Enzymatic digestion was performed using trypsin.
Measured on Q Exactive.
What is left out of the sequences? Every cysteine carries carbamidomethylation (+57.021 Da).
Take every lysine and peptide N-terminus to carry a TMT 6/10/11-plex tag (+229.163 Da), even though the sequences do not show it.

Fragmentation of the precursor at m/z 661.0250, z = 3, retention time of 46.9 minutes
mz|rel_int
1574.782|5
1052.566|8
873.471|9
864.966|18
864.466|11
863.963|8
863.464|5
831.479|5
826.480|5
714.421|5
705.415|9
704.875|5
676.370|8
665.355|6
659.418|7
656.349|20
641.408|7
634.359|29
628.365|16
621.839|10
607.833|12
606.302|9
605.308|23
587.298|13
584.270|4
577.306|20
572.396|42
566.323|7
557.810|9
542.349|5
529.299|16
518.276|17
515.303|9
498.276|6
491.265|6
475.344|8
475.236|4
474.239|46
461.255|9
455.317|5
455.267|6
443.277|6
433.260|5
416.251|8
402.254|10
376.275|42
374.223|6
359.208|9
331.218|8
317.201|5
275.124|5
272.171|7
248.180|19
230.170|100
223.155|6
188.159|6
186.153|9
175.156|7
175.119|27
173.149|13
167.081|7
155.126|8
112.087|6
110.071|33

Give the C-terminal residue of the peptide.
Lysine (K)

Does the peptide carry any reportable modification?
Yes. What should be reported: phosphorylation on S8.

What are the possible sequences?
EDKPEGQS[Phospho]PVK - confident

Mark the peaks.
230.170 (cleaved tag), 331.218 (a(1)), 359.208 (b(1)), 376.275 (y(1)), 416.251 (b(3)++), 474.239 (b(2)), 475.344 (y(2)), 529.299 (b(5)++), 557.810 (b(6)++), 572.396 (y(3)), 621.839 (b(7)++), 628.365 (parent-H3PO4+++), 656.349 (b(8)-H3PO4++), 704.875 (b(9)-H3PO4++)

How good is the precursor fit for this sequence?
theoretical_mz=661.0252; error=-0.3 ppm.